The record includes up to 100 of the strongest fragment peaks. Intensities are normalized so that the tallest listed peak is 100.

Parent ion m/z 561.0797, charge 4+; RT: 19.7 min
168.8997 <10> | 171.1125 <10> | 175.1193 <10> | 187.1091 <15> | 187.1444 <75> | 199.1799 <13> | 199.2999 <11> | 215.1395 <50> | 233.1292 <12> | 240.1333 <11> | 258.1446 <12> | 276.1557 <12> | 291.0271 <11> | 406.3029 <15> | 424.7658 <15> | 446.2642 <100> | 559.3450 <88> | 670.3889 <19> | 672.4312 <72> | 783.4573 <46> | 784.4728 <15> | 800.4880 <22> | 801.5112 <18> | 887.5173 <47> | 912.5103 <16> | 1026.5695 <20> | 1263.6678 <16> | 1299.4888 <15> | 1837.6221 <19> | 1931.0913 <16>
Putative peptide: ITPYKPAILENLSQLLGLEK at M+1
Certainty: fairly high
Mods: none
Chemical formula: C104H174N24O30
Monoisotopic mass: 2239.2828 Da
Share of listed intensity explained: 68%
Bonds covered: 7 of 19
Observed mass: 2240.290 Da (M+1 peak)
Stretches of unproven order: I1-T2, P3-L12, G17-L18, E19-K20
What each peak is: 276.16 y(2) +EK | 446.26 y(4) +GL | 559.35 y(5) +L | 672.43 y(6) +L | 800.49 y(7) +Q | 887.52 y(8) +S | 215.14 b(2) +IT | 258.14 y(2)-H2O | 783.46 y(7)-NH3 | 187.14 a(2) | 171.11 int(LG) | 670.39 int(PYKPAI)

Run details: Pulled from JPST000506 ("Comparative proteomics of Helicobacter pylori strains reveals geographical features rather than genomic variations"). Experimental condition: organism: Helicobacter pylori. Enzyme: trypsin.